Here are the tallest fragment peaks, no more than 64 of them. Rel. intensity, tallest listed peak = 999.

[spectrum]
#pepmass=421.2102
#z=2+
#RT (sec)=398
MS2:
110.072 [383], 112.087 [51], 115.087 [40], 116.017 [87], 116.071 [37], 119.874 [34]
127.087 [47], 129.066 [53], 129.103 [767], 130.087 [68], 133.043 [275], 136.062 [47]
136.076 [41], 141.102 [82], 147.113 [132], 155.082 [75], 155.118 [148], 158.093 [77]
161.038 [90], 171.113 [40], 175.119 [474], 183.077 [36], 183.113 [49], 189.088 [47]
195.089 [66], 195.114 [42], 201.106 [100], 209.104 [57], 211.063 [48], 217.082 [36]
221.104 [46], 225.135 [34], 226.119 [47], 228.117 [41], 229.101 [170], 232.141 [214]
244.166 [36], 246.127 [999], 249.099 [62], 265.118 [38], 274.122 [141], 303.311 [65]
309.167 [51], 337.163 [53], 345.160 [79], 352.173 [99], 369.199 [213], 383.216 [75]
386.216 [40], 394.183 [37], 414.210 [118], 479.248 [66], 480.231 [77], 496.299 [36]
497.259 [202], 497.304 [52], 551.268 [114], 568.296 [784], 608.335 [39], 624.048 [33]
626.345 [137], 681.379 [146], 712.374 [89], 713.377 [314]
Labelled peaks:
- 175.119: y1
- 232.141: y2
- 369.199: y3
- 497.259: y4
- 568.296: y5
- 681.379: y6
- 274.122: b2
- 345.160: b3
- 158.093: y1-NH3
- 352.173: y3-NH3
- 479.248: y4-H2O
- 480.231: y4-NH3
- 551.268: y5-NH3
- 133.043: a1
- 246.127: a2
- 195.089: int HG
- 337.163: int AQH
- 394.183: int AQHG
- 110.072: imm H
- 112.087: imm R-NH3
Match: C(+57.02)LAQHGR
How sure: firm
Elemental formula: C33H56N14O10S | Monoisotopic mass: 840.4025 Da | Intensity explained: 55% | Backbone bonds with an ion: 6 of 6 | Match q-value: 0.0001 | From protein: Fatty acid synthase (Fasn, P19096) | Protein's organism: Mus musculus | Order not shown by the fragments: none

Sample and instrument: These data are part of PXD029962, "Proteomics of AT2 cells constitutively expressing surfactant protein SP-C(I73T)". The sample derives from Mus musculus. Sample conditions: strain: C57BL/6J; material: isolated lung alveolar type 2 cells; genotype: Sftpc I73T knock-in (I73T/CreERT). Digestion: trypsin. Fragmentation was carried out by HCD, with Q Exactive HF as the instrument.